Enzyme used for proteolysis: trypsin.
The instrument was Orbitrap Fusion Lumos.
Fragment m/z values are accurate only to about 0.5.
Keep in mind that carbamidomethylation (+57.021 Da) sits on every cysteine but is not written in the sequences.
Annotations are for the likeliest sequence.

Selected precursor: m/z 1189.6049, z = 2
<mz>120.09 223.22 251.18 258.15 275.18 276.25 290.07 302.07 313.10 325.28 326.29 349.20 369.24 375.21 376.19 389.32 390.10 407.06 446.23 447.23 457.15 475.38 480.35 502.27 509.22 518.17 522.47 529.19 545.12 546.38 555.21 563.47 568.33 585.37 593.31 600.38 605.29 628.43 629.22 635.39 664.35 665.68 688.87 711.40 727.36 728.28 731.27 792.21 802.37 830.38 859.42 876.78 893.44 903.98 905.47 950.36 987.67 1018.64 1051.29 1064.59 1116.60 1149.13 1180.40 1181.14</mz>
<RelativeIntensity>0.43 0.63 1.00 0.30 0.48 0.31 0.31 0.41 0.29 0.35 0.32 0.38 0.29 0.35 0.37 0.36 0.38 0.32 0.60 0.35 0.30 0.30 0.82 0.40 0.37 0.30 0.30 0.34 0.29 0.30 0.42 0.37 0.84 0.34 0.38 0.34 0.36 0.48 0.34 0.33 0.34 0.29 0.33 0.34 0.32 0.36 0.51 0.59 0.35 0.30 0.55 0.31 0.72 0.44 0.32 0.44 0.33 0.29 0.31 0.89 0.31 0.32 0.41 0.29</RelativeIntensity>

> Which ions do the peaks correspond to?
* 349.20 = y3
* 480.35 = y4
* 593.31 = y5
* 664.35 = y6
* 905.47 = y8
* 1018.64 = y9
* 1064.59 = y19²⁺
* 251.18 = b2
* 568.33 = b5
* 731.27 = b6
* 859.42 = b7
* 223.22 = a2
* 1180.40 = precursor-H2O²⁺

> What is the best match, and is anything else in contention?
HITTDYKDETGVLLQALMAMK, 99%

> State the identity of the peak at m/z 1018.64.
The peak at m/z 1018.64 comes from y9, that is, the last 9 residues (LLQALMAMK), charge 1+.

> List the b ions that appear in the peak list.
b2, b5, b6 and b7.

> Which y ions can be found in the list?
y3, y4, y5, y6, y8, y9 and y19.

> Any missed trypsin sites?
missed=1; after K7.